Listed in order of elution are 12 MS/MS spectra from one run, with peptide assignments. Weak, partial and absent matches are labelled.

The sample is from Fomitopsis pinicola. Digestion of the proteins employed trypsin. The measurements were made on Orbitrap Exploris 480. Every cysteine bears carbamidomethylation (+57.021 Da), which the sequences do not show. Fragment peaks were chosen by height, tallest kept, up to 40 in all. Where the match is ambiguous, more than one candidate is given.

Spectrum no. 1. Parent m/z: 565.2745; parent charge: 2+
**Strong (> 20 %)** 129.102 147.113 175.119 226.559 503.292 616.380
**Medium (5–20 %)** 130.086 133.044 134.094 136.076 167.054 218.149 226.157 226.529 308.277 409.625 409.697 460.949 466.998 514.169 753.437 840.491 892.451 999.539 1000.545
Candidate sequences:
1) [Acetyl]-SCSHISGIAR	90%
Precursor error: -0.1 ppm; Backbone bonds with an ion: 4 of 9; Precursor neutral mass: 1128.534 Da; Order not shown by the fragments: S1-S3, S6-A9
Assignments: {"imm C(cam)": 133.044, "y1": 175.119, "y5": 503.292, "b4": 514.169, "y6": 616.380, "y7": 753.437}

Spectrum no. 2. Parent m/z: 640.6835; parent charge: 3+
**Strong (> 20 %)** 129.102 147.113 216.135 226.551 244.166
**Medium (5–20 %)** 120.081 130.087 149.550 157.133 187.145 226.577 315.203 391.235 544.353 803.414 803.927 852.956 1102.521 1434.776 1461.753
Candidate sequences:
1) SKVFEGNRPSNSIIFPK	90%
Precursor error: +1.1 ppm; Backbone bonds with an ion: 5 of 16; Precursor neutral mass: 1919.029 Da; Order not shown by the fragments: S1-K2, F4-I14
Assignments: {"imm F": 120.081, "y1-H2O": 129.102, "y1-NH3": 130.087, "y1": 147.113, "b2": 216.135, "y2": 244.166, "b3": 315.203, "y3": 391.235, "y14++": 803.414, "y15++": 852.956}

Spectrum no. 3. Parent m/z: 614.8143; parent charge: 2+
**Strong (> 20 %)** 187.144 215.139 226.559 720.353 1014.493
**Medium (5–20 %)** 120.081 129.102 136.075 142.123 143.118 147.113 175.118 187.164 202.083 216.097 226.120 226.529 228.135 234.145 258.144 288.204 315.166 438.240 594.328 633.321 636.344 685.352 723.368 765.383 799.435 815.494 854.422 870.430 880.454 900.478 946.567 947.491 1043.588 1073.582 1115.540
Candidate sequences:
1) ITGSFEGVQYK	99%
Precursor error: +0.4 ppm; Backbone bonds with an ion: 7 of 10; Precursor neutral mass: 1227.614 Da; Order not shown by the fragments: G3-S4, G7-V8, Q9-Y10
Assignments: {"imm F": 120.081, "y1-H2O": 129.102, "imm Y": 136.075, "y1": 147.113, "a2": 187.144, "b2": 215.139, "int(VQ)": 228.135, "y3": 438.240, "y5": 594.328, "y6": 723.368, "y7": 870.430, "y9": 1014.493, "y10": 1115.540}

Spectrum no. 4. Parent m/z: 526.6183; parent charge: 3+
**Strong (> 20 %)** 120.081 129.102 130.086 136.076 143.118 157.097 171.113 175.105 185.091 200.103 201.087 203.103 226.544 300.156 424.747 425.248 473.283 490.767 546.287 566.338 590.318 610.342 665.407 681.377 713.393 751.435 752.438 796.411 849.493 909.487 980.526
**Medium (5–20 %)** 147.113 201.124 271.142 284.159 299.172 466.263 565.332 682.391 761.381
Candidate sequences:
1) VAEVAQALDAHGLQR	99%
Precursor error: +0.6 ppm; Backbone bonds with an ion: 9 of 14; Precursor neutral mass: 1576.833 Da; Order not shown by the fragments: V1-A2, A5-Q6, G12-R15
Assignments: {"a2": 143.118, "b2": 171.113, "int(AQA)": 271.142, "int(VAQ)": 299.172, "b3": 300.156, "y4": 473.283, "y9++": 490.767, "y10-NH3++": 546.287, "y11++": 590.318, "y5": 610.342, "y6": 681.377, "y7": 796.411, "y8": 909.487, "y9": 980.526}

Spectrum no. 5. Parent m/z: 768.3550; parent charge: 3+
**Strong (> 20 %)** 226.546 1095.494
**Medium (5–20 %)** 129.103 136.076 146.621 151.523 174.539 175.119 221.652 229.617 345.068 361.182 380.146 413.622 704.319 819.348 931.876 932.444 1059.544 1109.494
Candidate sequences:
1) LKEEYSCQAVYLDDEVADR	90%
Precursor error: +0.4 ppm; Backbone bonds with an ion: 7 of 18; Precursor neutral mass: 2302.043 Da; Order not shown by the fragments: L1-A9, D14-V16, A17-D18
Assignments: {"imm Y": 136.076, "y1": 175.119, "y3": 361.182, "int(EYS)": 380.146, "y6": 704.319, "y7": 819.348, "y8": 932.444, "y9": 1095.494, "b9": 1109.494}

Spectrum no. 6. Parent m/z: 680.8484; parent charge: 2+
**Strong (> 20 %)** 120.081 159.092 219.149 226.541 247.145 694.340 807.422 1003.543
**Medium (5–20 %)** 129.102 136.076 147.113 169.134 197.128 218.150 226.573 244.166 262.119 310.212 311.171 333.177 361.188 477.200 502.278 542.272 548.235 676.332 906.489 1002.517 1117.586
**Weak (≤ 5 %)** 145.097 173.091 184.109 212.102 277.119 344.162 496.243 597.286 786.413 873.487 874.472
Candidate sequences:
1) TAWENSPIFAPK	90%
Precursor error: -0.0 ppm; Backbone bonds with an ion: 5 of 11; Precursor neutral mass: 1359.682 Da; Order not shown by the fragments: T1-A2, N5-A10
Assignments: {"imm F": 120.081, "y1-H2O": 129.102, "a2": 145.097, "y1": 147.113, "imm W": 159.092, "b2": 173.091, "y2": 244.166, "y8": 873.487, "y9": 1002.517}

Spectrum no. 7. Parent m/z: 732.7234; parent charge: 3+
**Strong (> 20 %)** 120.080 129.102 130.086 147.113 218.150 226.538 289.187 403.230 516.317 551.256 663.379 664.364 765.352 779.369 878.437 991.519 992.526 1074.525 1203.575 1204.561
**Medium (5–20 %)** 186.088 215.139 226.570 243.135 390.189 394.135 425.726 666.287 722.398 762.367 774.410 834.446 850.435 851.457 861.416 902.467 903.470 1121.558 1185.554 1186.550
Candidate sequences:
1) VNDTVKFDLEQGKITDFVK	60%
Precursor neutral mass: 2195.148 Da
Assignments: {"imm F": 120.080, "y1-H2O": 129.102, "y1-NH3": 130.086, "y1": 147.113, "y6": 722.398, "y14++": 834.446, "b16++": 902.467}

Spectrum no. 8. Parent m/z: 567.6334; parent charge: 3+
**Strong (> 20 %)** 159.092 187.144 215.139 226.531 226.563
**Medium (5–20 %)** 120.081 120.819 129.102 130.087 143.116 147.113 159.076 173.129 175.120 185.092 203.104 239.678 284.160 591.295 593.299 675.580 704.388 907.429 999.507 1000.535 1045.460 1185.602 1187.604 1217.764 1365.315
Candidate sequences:
1) TLTTVWASHLSDELK	90%
Precursor error: +0.2 ppm; Backbone bonds with an ion: 6 of 14; Precursor neutral mass: 1699.878 Da; Order not shown by the fragments: T1-L2, T3-V5, A7-H9, S11-L14
Assignments: {"y1-H2O": 129.102, "y1-NH3": 130.087, "y1": 147.113, "int(AS)": 159.076, "imm W": 159.092, "int(TT-H2O)": 185.092, "a2": 187.144, "int(TT)": 203.104, "b2": 215.139, "y5": 591.295, "y10++": 593.299, "y6": 704.388, "y9": 999.507, "y10": 1185.602}

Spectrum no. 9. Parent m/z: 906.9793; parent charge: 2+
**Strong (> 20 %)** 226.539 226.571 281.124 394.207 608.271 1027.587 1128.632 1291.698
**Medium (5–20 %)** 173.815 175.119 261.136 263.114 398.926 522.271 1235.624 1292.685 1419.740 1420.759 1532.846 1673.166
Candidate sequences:
1) [Acetyl]-THLQYTPVEEIATIR	90%
Precursor error: +1.3 ppm; Backbone bonds with an ion: 6 of 14; Precursor neutral mass: 1811.944 Da; Order not shown by the fragments: T1-H2, P7-I14
Assignments: {"y1": 175.119, "b2-H2O": 263.114, "b2": 281.124, "b3": 394.207, "b4": 522.271, "y9": 1027.587, "y10": 1128.632, "y11": 1291.698, "y12": 1419.740, "y13": 1532.846}

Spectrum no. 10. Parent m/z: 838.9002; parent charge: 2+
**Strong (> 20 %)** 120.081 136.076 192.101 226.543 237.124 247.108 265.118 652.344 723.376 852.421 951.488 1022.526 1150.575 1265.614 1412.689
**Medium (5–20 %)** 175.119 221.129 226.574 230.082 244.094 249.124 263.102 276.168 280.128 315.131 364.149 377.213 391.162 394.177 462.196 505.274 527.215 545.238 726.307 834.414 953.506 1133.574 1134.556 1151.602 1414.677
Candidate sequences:
1) YTFDQAVEAFQTTR	99%
Precursor error: +1.0 ppm; Backbone bonds with an ion: 12 of 13; Precursor neutral mass: 1675.786 Da; Order not shown by the fragments: Y1-T2
Assignments: {"imm F": 120.081, "imm Y": 136.076, "y1": 175.119, "int(TF-CO)": 221.129, "a2": 237.124, "int(DQ)": 244.094, "b2-H2O": 247.108, "int(TF)": 249.124, "int(FD)": 263.102, "b2": 265.118, "y2": 276.168, "int(DQA)": 315.131, "int(TFD)": 364.149, "y3": 377.213, "int(FDQ)": 391.162, "b3-H2O": 394.177, "int(FDQA)": 462.196, "y4": 505.274, "b4": 527.215, "y5": 652.344, "y6": 723.376, "b6": 726.307, "y7-H2O": 834.414, "y7": 852.421, "y8": 951.488, "y9": 1022.526, "y10": 1150.575, "y11": 1265.614, "y12": 1412.689}

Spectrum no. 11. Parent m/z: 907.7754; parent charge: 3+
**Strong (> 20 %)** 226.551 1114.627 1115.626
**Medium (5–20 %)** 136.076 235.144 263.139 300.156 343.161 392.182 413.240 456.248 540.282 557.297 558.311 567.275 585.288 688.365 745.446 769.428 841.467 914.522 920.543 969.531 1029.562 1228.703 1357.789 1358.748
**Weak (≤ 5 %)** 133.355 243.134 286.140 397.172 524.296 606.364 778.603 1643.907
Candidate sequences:
1) YVEVPGGSNNNNYANVDLIVDVAER	60%
Precursor neutral mass: 2720.304 Da
Assignments: {"imm Y": 136.076, "a2": 235.144, "b2": 263.139, "b3": 392.182, "y6": 688.365, "y8": 914.522, "y9": 1029.562}
Another precursor seems to contribute: GDLGIEIPPSQVFLAQK, 2+, precursor 906.50. Ions: b3 286.140, b4 343.161, b5 456.248, b6 585.288, y5 606.364, y10 1114.627

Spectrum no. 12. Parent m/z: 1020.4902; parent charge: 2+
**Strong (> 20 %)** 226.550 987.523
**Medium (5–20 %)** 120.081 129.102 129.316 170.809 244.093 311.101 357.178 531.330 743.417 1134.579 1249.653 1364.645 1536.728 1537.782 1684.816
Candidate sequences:
1) QDLFTADDFPFPDSAVVR	90%
Precursor error: +1.1 ppm; Backbone bonds with an ion: 8 of 17; Precursor neutral mass: 2038.966 Da; Order not shown by the fragments: Q1-D2, T5-A6, P10-F11, P12-D13, S14-R18
Assignments: {"imm F": 120.081, "b2": 244.093, "b3": 357.178, "y5": 531.330, "y7": 743.417, "y9": 987.523, "y10": 1134.579, "y12": 1364.645, "y14": 1536.728}